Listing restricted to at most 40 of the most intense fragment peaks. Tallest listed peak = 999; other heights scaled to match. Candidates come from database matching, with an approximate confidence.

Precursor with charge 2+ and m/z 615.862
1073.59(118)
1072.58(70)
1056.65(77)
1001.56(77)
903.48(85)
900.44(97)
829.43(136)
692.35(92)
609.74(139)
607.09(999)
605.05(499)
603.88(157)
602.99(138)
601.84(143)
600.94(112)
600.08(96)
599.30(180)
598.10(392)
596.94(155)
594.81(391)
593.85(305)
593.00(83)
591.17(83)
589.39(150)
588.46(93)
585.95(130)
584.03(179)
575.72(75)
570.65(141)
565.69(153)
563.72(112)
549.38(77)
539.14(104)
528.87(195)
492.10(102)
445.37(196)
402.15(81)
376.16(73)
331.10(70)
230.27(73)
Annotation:
* 492.10 = y3 +FK[Acetyl]R
* 605.05 = y4 +L
* 692.35 = y5 +S
* 829.43 = y6 +H
* 900.44 = y7 +A
* 331.10 = b1 +[TMT6plex]-T
* 402.15 = b2 +A
* 539.14 = b3 +H
* 1056.65 = b7
* 528.87 = b7^2
* 607.09 = precursor-H2O^2
Assignment: [TMT6plex]-TAHSLFK[Acetyl]R [0.99]
Formula: C53[13C]4H92N15[15N]O14
Theoretical neutral mass: 1229.7083 Da
Cleavages seen: 6 of 7
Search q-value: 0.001
Observed mass: 1229.709 Da
Order not shown by the fragments: F6-K7

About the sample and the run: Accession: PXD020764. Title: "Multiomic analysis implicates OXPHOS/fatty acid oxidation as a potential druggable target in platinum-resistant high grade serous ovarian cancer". organism=Homo sapiens. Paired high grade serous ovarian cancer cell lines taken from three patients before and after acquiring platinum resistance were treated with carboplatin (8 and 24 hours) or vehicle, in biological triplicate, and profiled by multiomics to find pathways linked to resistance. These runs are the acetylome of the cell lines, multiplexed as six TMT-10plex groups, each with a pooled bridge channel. Sample details: material: cells; health: high grade serous ovarian cancer; extract: acetyl-lysine peptide enrichment (acetylome); multiplexed conditions: cell line pairs (platinum-sensitive and resistant), carboplatin 8 h, 24 h or vehicle, plus bridge channel. Digestion: trypsin. Fragmentation by CID; spectra measured on Orbitrap Fusion. Fragment masses are of low resolution, good to about 0.5 m/z.